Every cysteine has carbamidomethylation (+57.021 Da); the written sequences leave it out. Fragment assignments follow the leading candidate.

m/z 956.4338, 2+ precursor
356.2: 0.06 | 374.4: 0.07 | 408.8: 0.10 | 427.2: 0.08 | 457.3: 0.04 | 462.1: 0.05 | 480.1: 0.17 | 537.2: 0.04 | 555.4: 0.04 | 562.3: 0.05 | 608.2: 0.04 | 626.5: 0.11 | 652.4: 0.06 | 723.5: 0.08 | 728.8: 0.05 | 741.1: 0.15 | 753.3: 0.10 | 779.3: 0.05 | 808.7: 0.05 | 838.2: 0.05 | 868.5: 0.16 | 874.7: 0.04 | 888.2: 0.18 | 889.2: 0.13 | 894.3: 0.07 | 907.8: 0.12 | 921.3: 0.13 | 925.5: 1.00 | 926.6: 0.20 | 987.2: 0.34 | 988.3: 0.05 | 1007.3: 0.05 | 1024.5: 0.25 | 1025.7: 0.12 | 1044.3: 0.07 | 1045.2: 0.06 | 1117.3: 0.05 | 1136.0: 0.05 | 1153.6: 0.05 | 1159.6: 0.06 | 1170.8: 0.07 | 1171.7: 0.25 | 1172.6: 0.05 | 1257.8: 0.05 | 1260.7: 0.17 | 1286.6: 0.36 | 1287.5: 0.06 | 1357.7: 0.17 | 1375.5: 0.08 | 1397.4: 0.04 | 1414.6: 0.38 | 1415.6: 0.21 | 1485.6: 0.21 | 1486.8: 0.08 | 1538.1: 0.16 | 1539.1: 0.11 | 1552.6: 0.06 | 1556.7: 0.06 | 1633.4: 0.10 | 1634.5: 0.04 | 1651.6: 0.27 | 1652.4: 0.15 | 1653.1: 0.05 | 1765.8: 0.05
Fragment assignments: y3 374.4 | b4 427.2 | b5-H2O 480.1 | b6 555.4 | b7-H2O 608.2 | b7 626.5 | y5 652.4 | b8-H2O 723.5 | b8 741.1 | y6 753.3 | y7 868.5 | b9 888.2 | b9 M+1 889.2 | y8 925.5 | y8 M+1 926.6 | b10 987.2 | b10 M+1 988.3 | y9 1024.5 | y10-H2O 1153.6 | b12 1159.6 | y10 1171.7 | y10 M+1 1172.6 | b13 1260.7 | y11 1286.6 | y11 M+1 1287.5 | y12 1357.7 | b14 1375.5 | y13 1414.6 | y13 M+1 1415.6 | y14 1485.6 | y14 M+1 1486.8 | y15 1556.7 | b16 1651.6 | b16 M+1 1652.4 | b17 1765.8
Sequence: [+26.0157]-EAEAAGADFVGDTDYINK
Probability: 0.85
Calculated monoisotopic mass: 1910.8534 Da | Precursor error: -0.2 ppm | Share of listed intensity explained: 75% | Bonds covered: 15 of 17 | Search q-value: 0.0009 | Protein match: Large ribosomal subunit protein uL1 (rplA, Q06797) | Location: 86-103 | Organism: Bacillus subtilis | Order not fixed by the main ion series: E1-E3

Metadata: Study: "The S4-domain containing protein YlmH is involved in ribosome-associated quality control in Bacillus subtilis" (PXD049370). The sample was sourced from Bacillus subtilis subsp. subtilis str. 168. Experimental condition: strain: 168; material: cells; medium: LB; extract: anti-FLAG affinity pull-down, in-gel tryptic digest. Peptides were generated by digestion with trypsin. Tandem mass spectra were obtained on Q Exactive Plus. Fragment masses are of low resolution, good to about 0.5 m/z.